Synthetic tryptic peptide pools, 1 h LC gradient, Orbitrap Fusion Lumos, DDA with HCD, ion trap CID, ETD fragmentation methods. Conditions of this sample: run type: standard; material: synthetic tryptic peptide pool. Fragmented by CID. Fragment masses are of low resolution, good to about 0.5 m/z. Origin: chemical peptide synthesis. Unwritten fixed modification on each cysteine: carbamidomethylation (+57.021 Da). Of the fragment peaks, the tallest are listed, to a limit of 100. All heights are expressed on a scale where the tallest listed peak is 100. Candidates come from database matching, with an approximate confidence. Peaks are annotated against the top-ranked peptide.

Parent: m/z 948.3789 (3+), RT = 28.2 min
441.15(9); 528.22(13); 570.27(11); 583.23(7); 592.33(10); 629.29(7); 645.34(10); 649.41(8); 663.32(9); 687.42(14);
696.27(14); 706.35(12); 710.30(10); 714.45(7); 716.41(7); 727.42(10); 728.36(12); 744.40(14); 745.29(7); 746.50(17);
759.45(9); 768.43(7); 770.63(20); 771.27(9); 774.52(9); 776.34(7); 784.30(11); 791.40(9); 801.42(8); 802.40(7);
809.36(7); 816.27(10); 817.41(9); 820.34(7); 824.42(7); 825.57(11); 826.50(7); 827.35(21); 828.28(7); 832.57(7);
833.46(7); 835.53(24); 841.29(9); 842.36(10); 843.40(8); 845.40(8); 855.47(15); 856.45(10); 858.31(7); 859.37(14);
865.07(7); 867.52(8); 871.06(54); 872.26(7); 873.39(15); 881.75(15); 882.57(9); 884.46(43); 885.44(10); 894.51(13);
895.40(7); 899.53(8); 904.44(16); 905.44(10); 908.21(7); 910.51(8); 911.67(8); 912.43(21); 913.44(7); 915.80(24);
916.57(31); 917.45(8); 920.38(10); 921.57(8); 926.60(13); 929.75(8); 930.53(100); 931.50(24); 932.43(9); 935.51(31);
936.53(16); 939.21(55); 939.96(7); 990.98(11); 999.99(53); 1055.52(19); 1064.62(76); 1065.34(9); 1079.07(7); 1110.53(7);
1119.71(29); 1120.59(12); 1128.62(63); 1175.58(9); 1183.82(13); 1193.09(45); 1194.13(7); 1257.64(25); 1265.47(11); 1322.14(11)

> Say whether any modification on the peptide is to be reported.
None to report.

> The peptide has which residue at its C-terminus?
K = lysine.

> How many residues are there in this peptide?
Length: 24 residues.

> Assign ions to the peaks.
687.42 -> y(6), 824.42 -> y(7), 1055.52 -> y(9), 706.35 -> y(12)²⁺, 835.53 -> y(14)²⁺, 871.06 -> y(15)²⁺, 935.51 -> y(16)²⁺, 999.99 -> y(17)²⁺, 1064.62 -> y(18)²⁺, 1128.62 -> y(19)²⁺, 1193.09 -> y(20)²⁺, 1257.64 -> y(21)²⁺, 1322.14 -> y(22)²⁺, 716.41 -> b(6), 845.40 -> b(7), 774.52 -> b(13)²⁺, 1079.07 -> b(18)²⁺, 441.15 -> b(4)-H2O, 827.35 -> b(7)-H2O

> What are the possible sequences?
AEEEQEEEEAEEDLQCAHPCDAPK 99%

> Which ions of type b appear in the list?
b6, b7, b13 and b18.

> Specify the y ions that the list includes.
y6, y7, y9, y12, y14, y15, y16, y17, y18, y19, y20, y21 and y22.